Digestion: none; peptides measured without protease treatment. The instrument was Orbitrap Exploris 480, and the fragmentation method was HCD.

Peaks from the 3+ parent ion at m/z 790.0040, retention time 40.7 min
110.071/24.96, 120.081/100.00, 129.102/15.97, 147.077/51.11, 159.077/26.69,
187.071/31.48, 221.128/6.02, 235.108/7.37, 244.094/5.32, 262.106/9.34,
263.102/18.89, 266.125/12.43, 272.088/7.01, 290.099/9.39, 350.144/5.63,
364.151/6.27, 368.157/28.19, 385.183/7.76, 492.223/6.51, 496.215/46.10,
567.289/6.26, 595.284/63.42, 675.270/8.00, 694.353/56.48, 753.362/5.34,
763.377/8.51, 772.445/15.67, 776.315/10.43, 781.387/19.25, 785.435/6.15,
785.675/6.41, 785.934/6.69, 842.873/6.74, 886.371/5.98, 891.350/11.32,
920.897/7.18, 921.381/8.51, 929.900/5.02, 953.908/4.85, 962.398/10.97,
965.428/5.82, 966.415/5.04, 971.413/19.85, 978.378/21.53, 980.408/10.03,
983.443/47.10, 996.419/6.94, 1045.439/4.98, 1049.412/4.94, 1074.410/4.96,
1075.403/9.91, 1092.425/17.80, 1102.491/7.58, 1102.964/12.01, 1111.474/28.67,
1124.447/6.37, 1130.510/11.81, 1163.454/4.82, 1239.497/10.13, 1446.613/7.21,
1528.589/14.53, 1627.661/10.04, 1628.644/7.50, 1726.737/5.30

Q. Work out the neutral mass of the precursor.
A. The neutral mass is 2366.990 Da, from (m/z − 1.00728) × 3.

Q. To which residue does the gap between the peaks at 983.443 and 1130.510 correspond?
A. Difference 147.067, in line with phenylalanine (F) (residue mass 147.068).

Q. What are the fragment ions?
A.
| m/z | ion |
|---|---|
| 147.077 | y2 +AG |
| 262.106 | y3 +D |
| 1124.447 | y11 |
| 368.157 | b3 +TEH |
| 496.215 | b4 +Q |
| 595.284 | b5 +V |
| 694.353 | b6 +V |
| 781.387 | b7 +S |
| 983.443 | b9 +SD |
| 492.223 | b9++ |
| 1130.510 | b10 +F |
| 1446.613 | b13 +NSD |
| 842.873 | b15++ +TH |
| 886.371 | b16++ +S |
| 929.900 | b17++ +S |
| 980.408 | b18++ +T |
| 1111.474 | b20++ +FD |
| 244.094 | y3-H2O |
| 350.144 | b3-H2O |
| 763.377 | b7-H2O |
| 965.428 | b9-H2O |
| 966.415 | b9-NH3 |
| 920.897 | b17-H2O++ |
| 921.381 | b17-NH3++ |
| 971.413 | b18-H2O++ |
| 1045.439 | b19-NH3++ |
| 1102.964 | b20-NH3++ |
| 567.289 | a5 |
| 159.077 | internal DA-CO |
| 187.071 | internal DA |
| 235.108 | internal DF-CO |
| 263.102 | internal DF |
| 266.125 | internal HQ |
| 272.088 | internal SSD-H2O |
| 290.099 | internal SSD |
| 364.151 | internal TFD |
| 110.071 | immonium H |
| 120.081 | immonium F |

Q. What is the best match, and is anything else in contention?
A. TEHQVVSSDFNSDTHSSTFDAG (99%)

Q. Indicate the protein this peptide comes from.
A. Glyceraldehyde-3-phosphate dehydrogenase (GAPDH, P04406, Homo sapiens), residues 277 to 298.